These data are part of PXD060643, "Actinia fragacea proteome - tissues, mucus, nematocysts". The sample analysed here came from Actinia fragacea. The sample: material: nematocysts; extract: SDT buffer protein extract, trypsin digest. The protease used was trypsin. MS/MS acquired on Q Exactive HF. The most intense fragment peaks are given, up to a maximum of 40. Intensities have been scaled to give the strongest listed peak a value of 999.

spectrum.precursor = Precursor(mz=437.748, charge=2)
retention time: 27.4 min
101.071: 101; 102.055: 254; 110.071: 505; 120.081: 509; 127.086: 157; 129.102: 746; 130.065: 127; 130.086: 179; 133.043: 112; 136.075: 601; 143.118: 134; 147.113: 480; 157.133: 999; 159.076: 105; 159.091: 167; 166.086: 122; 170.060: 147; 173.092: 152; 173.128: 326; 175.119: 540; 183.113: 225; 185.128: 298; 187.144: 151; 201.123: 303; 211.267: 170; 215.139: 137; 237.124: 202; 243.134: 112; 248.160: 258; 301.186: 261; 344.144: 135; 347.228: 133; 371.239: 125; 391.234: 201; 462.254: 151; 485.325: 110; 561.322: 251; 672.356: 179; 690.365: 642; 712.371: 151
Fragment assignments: 147.113 -> y1 +K, 248.160 -> y2 +T, 347.228 -> y3 +V, 462.254 -> y4 +D, 561.322 -> y5 +V, 690.365 -> y6 +E, 185.128 -> b2 +AL, 129.102 -> y1-H2O, 130.086 -> y1-NH3, 672.356 -> y6-H2O, 157.133 -> a2, 344.144 -> int. EVD, 102.055 -> immonium E
Match: ALEVDVTK (0.99)
Matched intensity: 44%
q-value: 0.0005
From protein: Uncharacterized protein LOC116305562 (LOC116305562, A0A6P8IVP8)
Protein positions: 433-440
Observed mass: 873.481 Da